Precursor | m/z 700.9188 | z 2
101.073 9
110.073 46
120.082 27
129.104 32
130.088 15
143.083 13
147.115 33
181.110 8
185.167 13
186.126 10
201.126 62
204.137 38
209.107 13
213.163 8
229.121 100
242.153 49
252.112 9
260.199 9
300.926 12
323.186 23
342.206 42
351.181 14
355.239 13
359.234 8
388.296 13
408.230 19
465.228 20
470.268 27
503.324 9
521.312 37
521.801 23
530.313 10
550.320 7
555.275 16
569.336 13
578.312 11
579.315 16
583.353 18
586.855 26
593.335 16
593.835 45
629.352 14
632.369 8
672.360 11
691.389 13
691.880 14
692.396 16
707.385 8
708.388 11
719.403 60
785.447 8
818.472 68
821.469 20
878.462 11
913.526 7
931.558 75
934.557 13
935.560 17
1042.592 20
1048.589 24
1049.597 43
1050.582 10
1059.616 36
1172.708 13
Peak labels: 229.121 b2, 931.558 y8, 818.472 y7, 201.126 a2, 719.403 y6, 242.153 int. LQ, 342.206 b3, 521.312 y9-H2O^2+, 1059.616 y9, 147.115 y1, 129.104 y1-H2O, 470.268 b4, 586.855 y10^2+, 521.801 y9-NH3^2+, 1042.592 y9-NH3, 583.353 b5, 692.396 precursor-NH3^2+, 130.088 y1-NH3, 388.296 y3, 1172.708 y10, 355.239 int. LLQ, 185.167 int. LV-CO, 530.313 y9^2+, 503.324 y4, 260.199 y2, 101.073 imm Q, 213.163 int. LV, 632.369 y5
Possible identities:
- DLLQLVSEDKIK (55%)
- DLIQLVSEDKIK (35%)
These differ only by I and L, which have the same mass.
Precursor neutral mass: 1399.823 Da
Likely also present: AAAHNILADLGFGK, charge 2, m/z 699.39; its peaks: 143.083 b2, 204.137 y2, 351.181 b4, 408.230 y4, 465.228 b5, 578.312 b6, 707.385 y7

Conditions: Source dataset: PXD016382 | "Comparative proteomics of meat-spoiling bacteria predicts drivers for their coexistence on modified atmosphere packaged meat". The sample: material: bacterial cells; medium: meat simulation medium; time: exponential growth phase. Digestion was done with trypsin. The instrument was Q Exactive HF-X, and the fragmentation method was HCD.